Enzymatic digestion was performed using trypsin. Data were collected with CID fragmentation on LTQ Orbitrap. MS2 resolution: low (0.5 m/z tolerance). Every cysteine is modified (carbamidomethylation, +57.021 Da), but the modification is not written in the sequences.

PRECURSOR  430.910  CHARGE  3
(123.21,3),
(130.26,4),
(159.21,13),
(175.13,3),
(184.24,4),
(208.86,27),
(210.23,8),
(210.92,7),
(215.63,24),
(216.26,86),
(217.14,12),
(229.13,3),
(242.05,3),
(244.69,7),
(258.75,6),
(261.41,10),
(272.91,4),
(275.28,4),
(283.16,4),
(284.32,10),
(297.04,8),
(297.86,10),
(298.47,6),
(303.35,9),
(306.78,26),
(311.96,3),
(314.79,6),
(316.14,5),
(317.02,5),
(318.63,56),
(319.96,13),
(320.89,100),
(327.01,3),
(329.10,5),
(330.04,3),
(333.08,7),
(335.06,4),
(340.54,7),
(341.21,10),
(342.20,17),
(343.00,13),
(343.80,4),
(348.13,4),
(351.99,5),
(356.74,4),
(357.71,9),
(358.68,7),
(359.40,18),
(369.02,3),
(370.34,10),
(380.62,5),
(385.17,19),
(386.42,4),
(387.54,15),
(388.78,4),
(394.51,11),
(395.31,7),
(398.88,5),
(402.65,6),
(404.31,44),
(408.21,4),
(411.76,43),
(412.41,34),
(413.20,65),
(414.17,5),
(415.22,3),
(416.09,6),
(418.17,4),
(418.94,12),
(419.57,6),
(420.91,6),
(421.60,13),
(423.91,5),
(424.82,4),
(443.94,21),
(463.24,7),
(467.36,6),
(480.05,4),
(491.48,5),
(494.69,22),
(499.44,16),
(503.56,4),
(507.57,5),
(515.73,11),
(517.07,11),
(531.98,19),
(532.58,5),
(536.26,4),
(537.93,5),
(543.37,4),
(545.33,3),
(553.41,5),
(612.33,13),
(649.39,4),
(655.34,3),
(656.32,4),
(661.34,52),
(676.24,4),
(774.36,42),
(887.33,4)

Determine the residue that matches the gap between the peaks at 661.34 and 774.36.
The interval measures 113.02 and matches leucine or isoleucine (L/I), residue mass 113.08.

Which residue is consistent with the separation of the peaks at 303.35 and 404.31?
The interval measures 100.96 and matches threonine (T), residue mass 101.05.

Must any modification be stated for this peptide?
Modifications to report: none.

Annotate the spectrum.
| m/z | ion |
|---|---|
| 175.13 | y1 +R |
| 303.35 | y2 +Q |
| 404.31 | y3 +T |
| 517.07 | y4 +L |
| 661.34 | b5 |
| 774.36 | b6 +L |
| 306.78 | y5-18(2+) |
| 494.69 | b8(2+) or y8(2+) |

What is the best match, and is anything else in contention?
RFDIELLTQR
Assignment confidence: 90%
Could also be: -

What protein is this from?
Dienelactone hydrolase family protein (C8U37_1053, A0A2T5IMT1), residues 77 to 86.

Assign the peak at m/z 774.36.
Peak at m/z 774.36, assigned b6: the first 6 residues (RFDIEL), charge 1+.